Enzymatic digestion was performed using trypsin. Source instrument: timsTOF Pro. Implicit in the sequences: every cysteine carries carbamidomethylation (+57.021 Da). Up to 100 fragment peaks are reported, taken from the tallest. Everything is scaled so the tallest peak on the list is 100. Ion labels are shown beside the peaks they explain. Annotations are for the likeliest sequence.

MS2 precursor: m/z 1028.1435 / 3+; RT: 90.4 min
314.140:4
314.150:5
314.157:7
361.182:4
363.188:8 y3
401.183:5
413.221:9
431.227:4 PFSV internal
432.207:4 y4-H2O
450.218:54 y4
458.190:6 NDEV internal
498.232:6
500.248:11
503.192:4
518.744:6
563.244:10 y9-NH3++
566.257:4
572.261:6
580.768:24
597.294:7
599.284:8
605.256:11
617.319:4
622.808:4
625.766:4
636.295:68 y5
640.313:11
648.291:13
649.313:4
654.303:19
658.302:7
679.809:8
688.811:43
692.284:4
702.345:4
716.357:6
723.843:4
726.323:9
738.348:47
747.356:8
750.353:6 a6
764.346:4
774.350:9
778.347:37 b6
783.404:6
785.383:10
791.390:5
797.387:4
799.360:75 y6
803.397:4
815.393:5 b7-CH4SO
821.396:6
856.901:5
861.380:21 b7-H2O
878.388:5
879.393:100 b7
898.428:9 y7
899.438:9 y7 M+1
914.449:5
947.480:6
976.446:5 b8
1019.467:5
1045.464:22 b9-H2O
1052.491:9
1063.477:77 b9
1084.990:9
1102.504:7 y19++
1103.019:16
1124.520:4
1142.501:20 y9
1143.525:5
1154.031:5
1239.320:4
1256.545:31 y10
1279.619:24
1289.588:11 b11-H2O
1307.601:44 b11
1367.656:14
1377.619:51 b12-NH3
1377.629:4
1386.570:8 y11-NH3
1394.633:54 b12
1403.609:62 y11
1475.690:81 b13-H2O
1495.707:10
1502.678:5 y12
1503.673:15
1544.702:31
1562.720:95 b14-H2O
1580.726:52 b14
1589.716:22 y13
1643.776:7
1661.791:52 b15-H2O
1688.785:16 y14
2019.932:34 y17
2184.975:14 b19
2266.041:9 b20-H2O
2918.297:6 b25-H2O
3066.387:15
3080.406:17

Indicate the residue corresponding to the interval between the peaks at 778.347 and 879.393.
The residue mass of threonine (T) is 101.048, which matches the gap of 101.046.

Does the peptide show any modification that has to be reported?
Yes: oxidation on M4 and oxidation on M5.

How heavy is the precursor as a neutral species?
3081.409 Da; that is (m/z − 1.00728) times 3.

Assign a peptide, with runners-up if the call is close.
LLQM(+15.99)M(+15.99)ETPSPFSVSVFNDEVYWSDTK 0.99

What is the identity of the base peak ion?
m/z 879.393, ion b7, the first 7 residues (LLQMMET), charge 1+.

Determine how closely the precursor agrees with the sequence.
Calculation gives m/z 1028.1402, hence an error of +3.2 ppm.

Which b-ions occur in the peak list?
b6, b7, b8, b9, b11, b12, b14 and b19.